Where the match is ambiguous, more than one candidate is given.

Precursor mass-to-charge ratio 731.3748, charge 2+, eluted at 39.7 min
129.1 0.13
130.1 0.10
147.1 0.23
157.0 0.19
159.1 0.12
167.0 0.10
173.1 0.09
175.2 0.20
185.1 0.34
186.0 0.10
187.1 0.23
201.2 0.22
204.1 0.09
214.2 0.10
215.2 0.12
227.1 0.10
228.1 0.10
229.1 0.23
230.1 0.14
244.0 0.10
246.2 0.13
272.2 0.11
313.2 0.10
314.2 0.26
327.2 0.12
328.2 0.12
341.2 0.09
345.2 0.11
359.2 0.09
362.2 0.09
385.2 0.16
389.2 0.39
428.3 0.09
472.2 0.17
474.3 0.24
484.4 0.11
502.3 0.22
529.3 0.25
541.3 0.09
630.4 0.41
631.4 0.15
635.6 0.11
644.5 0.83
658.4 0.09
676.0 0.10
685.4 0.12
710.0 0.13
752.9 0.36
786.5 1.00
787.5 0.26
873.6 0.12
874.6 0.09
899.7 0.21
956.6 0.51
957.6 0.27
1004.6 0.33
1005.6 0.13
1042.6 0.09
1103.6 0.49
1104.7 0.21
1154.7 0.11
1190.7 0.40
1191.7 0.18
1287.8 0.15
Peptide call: [Carbamyl]-MPSFGIGVTGPEVK
P(correct): 0.75
What each peak is: 129.1 y1-H2O, 147.1 y1 or a1, 175.2 b1, 246.2 y2, 272.2 b2, 341.2 b3-H2O, 359.2 b3, 472.2 y4, 529.3 y5, 630.4 y6, 631.4 y6 13C, 644.5 y13(2+), 658.4 b6-H2O, 786.5 y8, 787.5 y8 13C, 899.7 y9, 956.6 y10, 957.6 y10 13C, 1103.6 y11, 1104.7 y11 13C, 1190.7 y12, 1191.7 y12 13C, 1287.8 y13

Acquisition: Sample origin: Mus musculus. The digest was prepared with trypsin. The instrument in this experiment was Orbitrap Fusion Lumos; ions were fragmented by HCD. The fragment scans are low resolution (about ±0.5 m/z).